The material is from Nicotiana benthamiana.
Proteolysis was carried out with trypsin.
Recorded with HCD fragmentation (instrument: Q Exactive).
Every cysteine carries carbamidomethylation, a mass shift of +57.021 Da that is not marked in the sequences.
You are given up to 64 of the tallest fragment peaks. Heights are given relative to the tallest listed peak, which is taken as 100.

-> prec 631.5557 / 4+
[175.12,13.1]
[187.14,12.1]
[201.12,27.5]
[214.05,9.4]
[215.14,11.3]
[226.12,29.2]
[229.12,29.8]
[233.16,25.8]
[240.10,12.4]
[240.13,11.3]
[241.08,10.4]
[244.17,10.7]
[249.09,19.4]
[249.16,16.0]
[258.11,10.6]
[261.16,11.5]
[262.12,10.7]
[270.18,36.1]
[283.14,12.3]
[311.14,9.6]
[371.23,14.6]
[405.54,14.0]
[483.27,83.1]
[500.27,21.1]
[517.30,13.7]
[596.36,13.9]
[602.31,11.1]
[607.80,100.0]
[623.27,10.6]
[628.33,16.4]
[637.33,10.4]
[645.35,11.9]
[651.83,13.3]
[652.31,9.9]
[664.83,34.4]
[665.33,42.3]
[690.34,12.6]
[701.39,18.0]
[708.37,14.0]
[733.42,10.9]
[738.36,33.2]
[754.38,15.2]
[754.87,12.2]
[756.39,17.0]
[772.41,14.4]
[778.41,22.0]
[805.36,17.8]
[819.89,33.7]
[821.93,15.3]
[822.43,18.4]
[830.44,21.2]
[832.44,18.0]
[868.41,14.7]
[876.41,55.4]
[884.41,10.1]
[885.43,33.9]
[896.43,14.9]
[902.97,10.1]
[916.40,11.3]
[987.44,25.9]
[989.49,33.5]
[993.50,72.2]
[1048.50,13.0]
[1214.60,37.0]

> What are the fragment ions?
y_5 at 690.34, y_6 at 805.36, y_7 at 876.41, y_8 at 989.49, y_10 at 1214.60, y_10++ at 607.80, y_10+++ at 405.54, y_11++ at 664.83, y_12++ at 738.36, y_13++ at 819.89, y_14++ at 884.41, b_3 at 371.23, b_4 at 500.27, b_5 at 628.33, b_6 at 756.39, b_7 at 885.43, b_8 at 1048.50, b_2-H2O at 240.13, b_7-NH3 at 868.41, y_11++ isotope at 665.33

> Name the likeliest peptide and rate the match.
KELEQQEYFNPQIADEEREK, 0.99

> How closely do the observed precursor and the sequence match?
Error +0.5 ppm vs. calculated m/z 631.5554.

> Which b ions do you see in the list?
b3, b4, b5, b6, b7 and b8.